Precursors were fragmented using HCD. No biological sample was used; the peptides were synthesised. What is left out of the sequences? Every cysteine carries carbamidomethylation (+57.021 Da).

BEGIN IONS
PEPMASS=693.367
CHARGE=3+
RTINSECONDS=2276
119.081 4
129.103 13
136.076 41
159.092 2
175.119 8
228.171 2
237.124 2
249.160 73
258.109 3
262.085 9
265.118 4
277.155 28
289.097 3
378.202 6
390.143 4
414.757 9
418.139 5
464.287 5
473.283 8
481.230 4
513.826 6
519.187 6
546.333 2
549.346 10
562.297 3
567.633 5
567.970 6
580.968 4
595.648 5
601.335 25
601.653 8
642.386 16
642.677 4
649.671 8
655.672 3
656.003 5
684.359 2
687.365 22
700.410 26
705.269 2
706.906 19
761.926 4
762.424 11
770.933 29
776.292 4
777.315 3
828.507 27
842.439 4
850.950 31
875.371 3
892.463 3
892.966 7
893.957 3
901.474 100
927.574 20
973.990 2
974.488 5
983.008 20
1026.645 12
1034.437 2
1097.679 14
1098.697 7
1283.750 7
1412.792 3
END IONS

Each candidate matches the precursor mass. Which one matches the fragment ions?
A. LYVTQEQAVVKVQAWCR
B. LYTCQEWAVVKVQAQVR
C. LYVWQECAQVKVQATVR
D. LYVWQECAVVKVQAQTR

B, sequence LYTCQEWAVVKVQAQVR. Matched b and y ions stand at 4 for A, 21 for B, 5 for C and 5 for D.

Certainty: confident, 99%
Annotation: 136.076 [imm. Y] | 159.092 [imm. W] | 175.119 [y1] | 228.171 [internal VK] | 237.124 [internal YT-CO] | 249.160 [a2] | 258.109 [internal QE] | 262.085 [internal TC] | 265.118 [internal YT] | 277.155 [b2] | 289.097 [internal CQ] | 378.202 [b3] | 390.143 [internal TCQ] | 414.757 [y7 2+] | 418.139 [internal CQE] | 464.287 [y8 2+] | 473.283 [y4] | 513.826 [y9 2+] | 519.187 [internal TCQE] | 549.346 [y10 2+] | 567.633 [y14 3+] | 567.970 [y14 3+ isotope] | 642.386 [y11 2+] | 655.672 [y16 3+] | 656.003 [y16 3+ isotope] | 687.365 [precursor-H2O 3+] | 700.410 [y6] | 706.906 [y12 2+] | 761.926 [y13-H2O 2+] | 762.424 [y13-NH3 2+] | 770.933 [y13 2+] | 828.507 [y7] | 842.439 [y14-NH3 2+] | 850.950 [y14 2+] | 892.463 [y15-H2O 2+] | 892.966 [y15-NH3 2+] | 893.957 [b15-H2O 2+] | 901.474 [y15 2+] | 927.574 [y8] | 973.990 [y16-H2O 2+] | 974.488 [y16-NH3 2+] | 983.008 [y16 2+] | 1026.645 [y9] | 1034.437 [b8-H2O] | 1097.679 [y10] | 1283.750 [y11] | 1412.792 [y12]